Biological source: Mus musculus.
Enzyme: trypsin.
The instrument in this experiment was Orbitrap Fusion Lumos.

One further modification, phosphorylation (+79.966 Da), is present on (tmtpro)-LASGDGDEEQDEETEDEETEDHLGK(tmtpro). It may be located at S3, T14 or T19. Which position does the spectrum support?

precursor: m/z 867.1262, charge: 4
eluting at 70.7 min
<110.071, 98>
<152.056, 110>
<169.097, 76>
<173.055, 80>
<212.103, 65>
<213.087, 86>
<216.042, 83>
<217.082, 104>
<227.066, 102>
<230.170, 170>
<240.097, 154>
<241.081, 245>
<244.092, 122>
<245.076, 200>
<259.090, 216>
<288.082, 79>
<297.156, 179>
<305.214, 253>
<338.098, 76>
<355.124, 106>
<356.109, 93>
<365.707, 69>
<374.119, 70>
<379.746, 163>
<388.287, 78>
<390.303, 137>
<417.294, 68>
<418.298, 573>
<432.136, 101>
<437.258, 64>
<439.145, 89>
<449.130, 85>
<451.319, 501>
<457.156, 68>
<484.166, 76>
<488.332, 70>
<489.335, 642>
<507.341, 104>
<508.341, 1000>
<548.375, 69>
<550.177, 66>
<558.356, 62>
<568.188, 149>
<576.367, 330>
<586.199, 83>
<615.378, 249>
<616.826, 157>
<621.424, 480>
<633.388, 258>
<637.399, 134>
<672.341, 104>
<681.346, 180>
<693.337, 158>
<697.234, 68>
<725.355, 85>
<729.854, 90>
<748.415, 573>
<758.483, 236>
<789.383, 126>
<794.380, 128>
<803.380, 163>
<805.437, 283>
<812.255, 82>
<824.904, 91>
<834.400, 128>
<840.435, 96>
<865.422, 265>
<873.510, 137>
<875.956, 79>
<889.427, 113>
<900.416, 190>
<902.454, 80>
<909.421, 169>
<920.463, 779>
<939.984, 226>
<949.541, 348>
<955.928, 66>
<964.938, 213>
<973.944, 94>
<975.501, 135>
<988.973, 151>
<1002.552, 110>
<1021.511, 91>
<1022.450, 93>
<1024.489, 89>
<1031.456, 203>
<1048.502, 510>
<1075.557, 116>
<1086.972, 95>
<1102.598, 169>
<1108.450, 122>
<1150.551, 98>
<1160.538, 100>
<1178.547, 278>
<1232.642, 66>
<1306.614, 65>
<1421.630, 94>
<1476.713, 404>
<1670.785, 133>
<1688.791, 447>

With the modification on T14 there is a fit to y9++ at 681.346, y11++ at 803.380 and y10+ at 1476.713; with it on T19 there is not. T14, not S3, is consistent with b3+ at 576.367, b5+ at 748.415 and b7+ at 920.463. The peptide is (tmtpro)-LASGDGDEEQDEET(ph)EDEETEDHLGK(tmtpro), with the modification on T14.

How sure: 0.95
Fragment assignments: y1+ at 451.319, y2+ at 508.341, y3+ at 621.424, y4+ at 758.483, y4++ at 379.746, y5+ at 873.510, y5++ at 437.258, y6+ at 1002.552, y8+ at 1232.642, y8++ at 616.826, y9++ at 681.346, y10+ at 1476.713, y11++ at 803.380, b1+ at 418.298, b2+ at 489.335, b3+ at 576.367, b4+ at 633.388, b5+ at 748.415, b6+ at 805.437, b7+ at 920.463, b9+ at 1178.547, b10+ at 1306.614, b11+ at 1421.630, y9-H2O++ at 672.341, y10-H2O++ at 729.854, y11-H2O++ at 794.380, y12-H3PO4+ at 1688.791, y13-H3PO4++ at 909.421, y14-H3PO4++ at 973.944, y15-H3PO4++ at 1031.456, b3-H2O+ at 558.356, b4-H2O+ at 615.378, b7-H2O+ at 902.454, b9-H2O+ at 1160.538, a1+ at 390.303, a3+ at 548.375, a9+ at 1150.551, internal-GD at 173.055, internal-DE-CO at 217.082, internal-DE-H2O at 227.066, internal-QD at 244.092, internal-DE at 245.076, internal-DGD at 288.082, internal-DEE-H2O at 356.109, internal-DEE at 374.119, H immonium at 110.071, intact tag at 305.214